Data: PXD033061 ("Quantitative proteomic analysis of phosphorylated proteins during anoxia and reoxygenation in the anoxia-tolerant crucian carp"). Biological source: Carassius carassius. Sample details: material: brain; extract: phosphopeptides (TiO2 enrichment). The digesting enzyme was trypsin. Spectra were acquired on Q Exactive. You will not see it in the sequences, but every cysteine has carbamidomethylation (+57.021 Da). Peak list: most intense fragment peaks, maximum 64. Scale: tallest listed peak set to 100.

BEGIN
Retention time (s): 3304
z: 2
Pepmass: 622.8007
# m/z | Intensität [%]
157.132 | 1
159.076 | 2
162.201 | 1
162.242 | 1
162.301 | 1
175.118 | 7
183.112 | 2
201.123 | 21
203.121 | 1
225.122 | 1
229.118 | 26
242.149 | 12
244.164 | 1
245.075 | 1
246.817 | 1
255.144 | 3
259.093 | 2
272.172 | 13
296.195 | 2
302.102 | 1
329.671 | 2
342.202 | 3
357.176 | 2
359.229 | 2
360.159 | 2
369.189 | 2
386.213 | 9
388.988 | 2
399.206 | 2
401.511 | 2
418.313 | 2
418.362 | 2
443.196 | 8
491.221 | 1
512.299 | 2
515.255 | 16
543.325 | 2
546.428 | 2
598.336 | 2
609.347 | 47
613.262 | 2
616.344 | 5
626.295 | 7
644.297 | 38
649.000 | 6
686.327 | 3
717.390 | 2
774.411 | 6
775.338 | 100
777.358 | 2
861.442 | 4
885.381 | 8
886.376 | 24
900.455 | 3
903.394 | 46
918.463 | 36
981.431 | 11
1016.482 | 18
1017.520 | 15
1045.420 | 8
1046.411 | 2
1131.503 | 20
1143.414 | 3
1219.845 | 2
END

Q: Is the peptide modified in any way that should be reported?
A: No.

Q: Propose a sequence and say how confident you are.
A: {"LDLQMEENPR": "99%"}

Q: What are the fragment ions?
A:
175.12  y1
272.17  y2
386.21  y3
515.26  y4
644.30  y5
775.34  y6
903.39  y7
1016.48  y8
1131.50  y9
229.12  b2
342.20  b3
255.14  y2-NH3
369.19  y3-NH3
885.38  y7-H2O
886.38  y7-NH3
443.20  y7-H2O++
201.12  a2
242.15  internal LQ
259.09  internal EE
357.18  internal DLQ

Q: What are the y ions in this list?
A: y1, y2, y3, y4, y5, y6, y7, y8 and y9.

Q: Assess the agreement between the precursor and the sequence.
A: Referenced to the computed m/z of 622.8006, the error is +0.1 ppm.

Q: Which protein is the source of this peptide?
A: acetyl-CoA carboxylase (LOC113082494, A0A6P6NLG9, Carassius auratus), residues 39 to 48.

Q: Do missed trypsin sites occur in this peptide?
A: No.